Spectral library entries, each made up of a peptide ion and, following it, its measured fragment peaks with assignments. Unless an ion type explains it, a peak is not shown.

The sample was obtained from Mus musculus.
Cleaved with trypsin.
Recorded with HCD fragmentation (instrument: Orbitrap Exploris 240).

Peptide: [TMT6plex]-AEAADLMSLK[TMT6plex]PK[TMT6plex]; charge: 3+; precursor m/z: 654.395
[230.170] 100 <cleaved tag>
[301.207] 13 <b1>
[376.275] 34 <y1>
[430.250] 13 <b2>
[473.328] 78 <y2>
[501.286] 11 <b3>
[515.854] 9 <y5^2>
[572.324] 7 <b4>
[637.917] 21 <y7^2>
[687.351] 49 <b5>
[744.927] 29 <b10^2>
[766.465] 7 <y10^2>
[800.434] 21 <b6>
[830.585] 7 <y3>
[931.476] 15 <b7>
[1018.506] 10 <b8>
[1030.702] 10 <y5>
Conf.: very high

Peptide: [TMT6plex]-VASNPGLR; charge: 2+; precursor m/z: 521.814
[112.087] 12 <R-NH3 immonium>
[158.092] 22 <y1-NH3>
[175.119] 65 <y1>
[230.170] 100 <cleaved tag>
[329.238] 10 <b1>
[425.251] 16 <y4-NH3>
[487.308] 14 <b3>
[601.350] 38 <b4>
[714.390] 16 <y7>
[755.426] 17 <b6>
Conf.: very high

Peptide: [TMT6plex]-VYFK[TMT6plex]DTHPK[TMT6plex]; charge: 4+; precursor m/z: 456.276
[110.071] 100 <H immonium>
[120.081] 20 <F immonium>
[136.075] 13 <Y immonium>
[230.169] 38 <cleaved tag>
[237.168] 29 <y2^2>
[239.114] 12 <int(TH)>
[329.238] 7 <b1>
[376.275] 54 <y1>
[473.328] 81 <y2>
[492.302] 6 <b2>
[498.818] 9 <b4^2>
[556.330] 80 <b5^2>
[597.851] 6 <b6-H2O^2>
[606.854] 27 <b6^2>
Conf.: very high